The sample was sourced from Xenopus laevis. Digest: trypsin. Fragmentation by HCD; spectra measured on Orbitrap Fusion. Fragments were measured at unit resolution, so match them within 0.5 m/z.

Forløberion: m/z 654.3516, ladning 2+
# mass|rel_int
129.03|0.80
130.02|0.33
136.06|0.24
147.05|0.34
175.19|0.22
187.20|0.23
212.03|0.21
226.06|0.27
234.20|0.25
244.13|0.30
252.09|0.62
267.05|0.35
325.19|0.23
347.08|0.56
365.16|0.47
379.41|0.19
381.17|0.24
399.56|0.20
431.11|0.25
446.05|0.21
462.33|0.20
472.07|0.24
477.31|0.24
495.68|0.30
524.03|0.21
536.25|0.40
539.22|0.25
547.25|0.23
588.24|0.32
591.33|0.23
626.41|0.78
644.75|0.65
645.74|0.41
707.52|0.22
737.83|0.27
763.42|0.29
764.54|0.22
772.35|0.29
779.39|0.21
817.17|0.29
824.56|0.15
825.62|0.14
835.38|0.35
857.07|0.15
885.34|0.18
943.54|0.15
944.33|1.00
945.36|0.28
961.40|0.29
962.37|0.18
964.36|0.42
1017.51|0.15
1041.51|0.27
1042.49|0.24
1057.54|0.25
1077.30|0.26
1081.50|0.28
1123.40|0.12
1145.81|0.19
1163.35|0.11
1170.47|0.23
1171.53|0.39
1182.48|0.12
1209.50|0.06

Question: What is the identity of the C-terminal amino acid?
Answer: Lysine, written K.

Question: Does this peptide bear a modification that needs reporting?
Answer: Nope.

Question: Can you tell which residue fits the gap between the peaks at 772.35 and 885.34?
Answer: Gap: 112.99 | Match: leucine or isoleucine (L/I) | Residue mass: 113.08

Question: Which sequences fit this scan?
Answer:
1. HEGVLPQEAISK (confidence 0.99)

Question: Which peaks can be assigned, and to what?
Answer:
| m/z | ion |
|---|---|
| 147.05 | y1 |
| 234.20 | y2 |
| 347.08 | y3 |
| 547.25 | y5 |
| 772.35 | y7 |
| 885.34 | y8 |
| 1041.51 | y10 |
| 1170.47 | y11 |
| 267.05 | b2 |
| 536.25 | b5 |
| 381.17 | b7 2+ |
| 961.40 | b9 |
| 129.03 | y1-H2O |
| 1057.54 | b10-NH3 |
| 962.37 | b9 13C |

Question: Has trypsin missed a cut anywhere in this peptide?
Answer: None.

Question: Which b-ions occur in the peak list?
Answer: b2, b5, b7 and b9.

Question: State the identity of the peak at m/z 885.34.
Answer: That peak, m/z 885.34, is y8: the last 8 residues (LPQEAISK), charge 1+.

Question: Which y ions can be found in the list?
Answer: y1, y2, y3, y5, y7, y8, y10 and y11.